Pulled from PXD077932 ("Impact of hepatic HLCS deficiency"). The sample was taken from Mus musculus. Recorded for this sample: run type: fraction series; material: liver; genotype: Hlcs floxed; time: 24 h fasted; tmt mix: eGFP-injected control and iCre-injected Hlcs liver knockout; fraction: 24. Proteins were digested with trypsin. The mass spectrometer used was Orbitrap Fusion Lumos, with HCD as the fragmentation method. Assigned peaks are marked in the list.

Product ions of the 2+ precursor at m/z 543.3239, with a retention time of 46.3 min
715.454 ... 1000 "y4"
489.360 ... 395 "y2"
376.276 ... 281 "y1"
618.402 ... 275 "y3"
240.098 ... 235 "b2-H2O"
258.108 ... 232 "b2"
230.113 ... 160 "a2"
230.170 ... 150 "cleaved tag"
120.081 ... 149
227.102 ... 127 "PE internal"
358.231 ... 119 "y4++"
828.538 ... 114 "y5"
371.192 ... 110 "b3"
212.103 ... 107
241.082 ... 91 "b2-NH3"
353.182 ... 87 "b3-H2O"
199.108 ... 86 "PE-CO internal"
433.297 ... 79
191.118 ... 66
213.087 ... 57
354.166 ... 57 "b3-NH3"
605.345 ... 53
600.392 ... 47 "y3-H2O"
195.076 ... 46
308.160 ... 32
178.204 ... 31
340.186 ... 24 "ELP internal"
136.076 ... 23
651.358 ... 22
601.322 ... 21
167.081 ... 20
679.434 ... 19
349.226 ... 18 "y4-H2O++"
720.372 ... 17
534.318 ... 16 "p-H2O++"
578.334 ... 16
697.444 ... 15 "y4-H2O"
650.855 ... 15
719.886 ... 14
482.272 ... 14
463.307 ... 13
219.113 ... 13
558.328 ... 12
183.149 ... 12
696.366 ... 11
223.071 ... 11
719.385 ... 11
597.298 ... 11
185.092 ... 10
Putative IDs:
1) QELPELK(tmt) (confidence 99%)
Precursor mass error: +0.1 ppm; Bonds covered: 5 of 6; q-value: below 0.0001; Protein: Glycerophosphocholine phosphodiesterase GPCPD1 (Gpcpd1, Q8C0L9); Organism: Mus musculus